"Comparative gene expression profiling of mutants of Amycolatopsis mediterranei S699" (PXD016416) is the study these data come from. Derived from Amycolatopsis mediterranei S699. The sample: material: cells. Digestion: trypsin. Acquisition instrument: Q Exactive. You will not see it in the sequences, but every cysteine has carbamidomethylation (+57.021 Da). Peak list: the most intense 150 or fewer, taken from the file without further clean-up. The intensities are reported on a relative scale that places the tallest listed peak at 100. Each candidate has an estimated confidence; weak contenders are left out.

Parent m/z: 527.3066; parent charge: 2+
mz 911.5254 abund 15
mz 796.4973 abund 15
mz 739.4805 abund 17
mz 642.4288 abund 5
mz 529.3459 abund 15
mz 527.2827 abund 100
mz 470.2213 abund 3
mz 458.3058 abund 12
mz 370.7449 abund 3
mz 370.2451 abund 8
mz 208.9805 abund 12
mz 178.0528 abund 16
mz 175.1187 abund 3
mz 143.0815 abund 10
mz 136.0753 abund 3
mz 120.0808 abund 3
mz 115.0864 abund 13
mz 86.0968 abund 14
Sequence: AADGPLAGILR (confidence 99%)
Formula: C46H80N14O14
Precursor mass error: +0.8 ppm
Intensity explained: 49%
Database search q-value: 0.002
Protein match: Glyceraldehyde-3-phosphate dehydrogenase (RAM_14220, A0A9R0NVE4)
Location: 264-274
Stretches of unproven order: G8-L10
Assigned peaks: [(86.10, "immonium L/I"), (115.09, "a2"), (143.08, "b2"), (175.12, "y1"), (370.25, "y7^2"), (370.74, "y7^2 M+1"), (458.31, "y4"), (529.35, "y5"), (642.43, "y6"), (739.48, "y7"), (796.50, "y8"), (911.53, "y9")]